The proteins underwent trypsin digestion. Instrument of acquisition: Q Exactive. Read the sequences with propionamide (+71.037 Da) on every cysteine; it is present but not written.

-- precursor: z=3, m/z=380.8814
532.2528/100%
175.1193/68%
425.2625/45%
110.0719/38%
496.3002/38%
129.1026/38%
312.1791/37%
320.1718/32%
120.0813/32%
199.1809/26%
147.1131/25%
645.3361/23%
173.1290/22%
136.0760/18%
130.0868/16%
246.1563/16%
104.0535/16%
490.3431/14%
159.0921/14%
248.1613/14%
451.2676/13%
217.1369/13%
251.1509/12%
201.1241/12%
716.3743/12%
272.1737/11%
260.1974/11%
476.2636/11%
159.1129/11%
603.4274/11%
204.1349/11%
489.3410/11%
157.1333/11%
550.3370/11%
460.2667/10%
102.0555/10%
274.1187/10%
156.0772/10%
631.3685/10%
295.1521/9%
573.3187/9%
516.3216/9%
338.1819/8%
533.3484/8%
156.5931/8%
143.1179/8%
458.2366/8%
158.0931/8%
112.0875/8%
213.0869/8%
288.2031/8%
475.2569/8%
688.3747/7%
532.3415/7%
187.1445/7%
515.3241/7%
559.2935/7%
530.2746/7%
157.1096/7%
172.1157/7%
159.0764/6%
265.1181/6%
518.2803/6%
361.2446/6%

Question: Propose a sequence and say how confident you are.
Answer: RYPDLALHR, secure, 99%

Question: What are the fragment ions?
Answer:
m/z 110.0719: immonium H
m/z 112.0875: immonium R-17
m/z 136.0760: immonium Y
m/z 156.5931: y2(2+)
m/z 157.1096: y1-18
m/z 158.0931: y1-17
m/z 175.1193: y1
m/z 213.0869: PD internal
m/z 251.1509: LH internal
m/z 295.1521: y2-17
m/z 312.1791: y2
m/z 320.1718: b2
m/z 425.2625: y3
m/z 496.3002: y4
m/z 532.2528: b4
m/z 645.3361: b5
m/z 688.3747: a6
m/z 716.3743: b6

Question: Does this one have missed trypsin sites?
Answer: Yes, 1; the enzyme did not cut after R1.

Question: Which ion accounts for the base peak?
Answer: The annotation at m/z 532.2528 is b4, which stands for the first 4 residues (RYPD), charge 1+.

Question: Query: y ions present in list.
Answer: y1, y2, y3 and y4.